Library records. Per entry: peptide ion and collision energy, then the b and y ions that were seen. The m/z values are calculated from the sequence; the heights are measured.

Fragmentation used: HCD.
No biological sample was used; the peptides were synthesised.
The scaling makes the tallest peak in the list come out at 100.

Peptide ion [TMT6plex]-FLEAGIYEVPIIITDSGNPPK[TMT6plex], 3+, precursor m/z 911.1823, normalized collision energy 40
<pre>
(237.168, 4) [y2++]
(285.694, 11) [y3++]
(376.276, 83) [y1+]
(377.239, 9) [b1+]
(473.328, 53) [y2+]
(490.323, 10) [b2+]
(570.381, 100) [y3+]
(619.365, 22) [b3+]
(684.424, 5) [y4+]
(690.402, 17) [b4+]
(741.446, 8) [y5+]
(747.424, 59) [b5+]
(828.478, 12) [y6+]
(860.508, 83) [b6+]
(943.505, 6) [y7+]
(1023.571, 27) [b7+]
(1044.552, 9) [y8+]
(1152.614, 73) [b8+]
(1157.636, 5) [y9+]
(1251.682, 36) [b9+]
(1461.819, 3) [b11+]
</pre>

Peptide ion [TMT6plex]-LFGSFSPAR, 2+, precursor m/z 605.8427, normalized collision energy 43
<pre>
(175.119, 100) [y1+]
(246.156, 4) [y2+]
(343.209, 25) [y3+]
(343.254, 62) [b1+]
(430.241, 13) [y4+]
(490.323, 19) [b2+]
(547.344, 22) [b3+]
(577.309, 8) [y5+]
(634.376, 55) [b4+]
(664.341, 5) [y6+]
(721.363, 17) [y7+]
(781.445, 24) [b5+]
(868.431, 44) [y8+]
</pre>

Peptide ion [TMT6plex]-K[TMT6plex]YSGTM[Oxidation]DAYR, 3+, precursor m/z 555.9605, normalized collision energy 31
<pre>
(175.119, 47) [y1+]
(294.218, 18) [b1++]
(338.182, 4) [y2+]
(375.749, 14) [b2++]
(409.219, 100) [y3+]
(419.265, 14) [b3++]
(447.776, 5) [b4++]
(498.300, 9) [b5++]
(524.246, 5) [y4+]
(571.818, 5) [b6++]
(629.331, 86) [b7++]
(664.850, 34) [b8++]
(746.381, 18) [b9++]
(829.351, 4) [y7+]
(916.383, 4) [y8+]
(1079.446, 4) [y9+]
</pre>

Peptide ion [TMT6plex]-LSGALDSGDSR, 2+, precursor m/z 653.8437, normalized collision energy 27
<pre>
(175.119, 7) [y1+]
(262.151, 100) [y2+]
(343.254, 13) [b1+]
(430.286, 3) [b2+]
(487.308, 2) [b3+]
(521.231, 34) [y5+]
(558.345, 5) [b4+]
(671.429, 6) [b5+]
(749.342, 2) [y7+]
(786.456, 37) [b6+]
(873.488, 2) [b7+]
(877.401, 2) [y9+]
(930.509, 2) [b8+]
(964.433, 9) [y10+]
(1045.536, 50) [b9+]
(1132.568, 2) [b10+]
</pre>

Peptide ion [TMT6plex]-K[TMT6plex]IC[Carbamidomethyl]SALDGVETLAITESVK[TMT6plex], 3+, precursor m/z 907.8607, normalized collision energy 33
<pre>
(294.218, 2) [b1++]
(350.760, 2) [b2++]
(376.276, 54) [y1+]
(430.775, 5) [b3++]
(474.291, 10) [b4++]
(475.344, 18) [y2+]
(509.810, 28) [b5++]
(562.376, 34) [y3+]
(566.352, 17) [b6++]
(587.428, 7) [b1+]
(623.865, 100) [b7++]
(652.376, 89) [b8++]
(691.419, 27) [y4+]
(700.512, 4) [b2+]
(701.910, 48) [b9++]
(766.431, 75) [b10++]
(792.466, 64) [y5+]
(795.943, 2) [y13++]
(816.955, 49) [b11++]
(860.543, 2) [b3+]
(873.497, 12) [b12++]
(905.551, 32) [y6+]
(909.016, 16) [b13++]
(947.575, 4) [b4+]
(965.558, 2) [b14++]
(976.588, 37) [y7+]
(1018.612, 8) [b5+]
(1089.672, 11) [y8+]
(1131.696, 7) [b6+]
(1190.719, 7) [y9+]
(1246.723, 16) [b7+]
(1303.744, 11) [b8+]
(1319.762, 7) [y10+]
(1402.813, 6) [b9+]
(1475.852, 3) [y12+]
(1531.855, 6) [b10+]
(1590.879, 2) [y13+]
(1632.903, 3) [b11+]
</pre>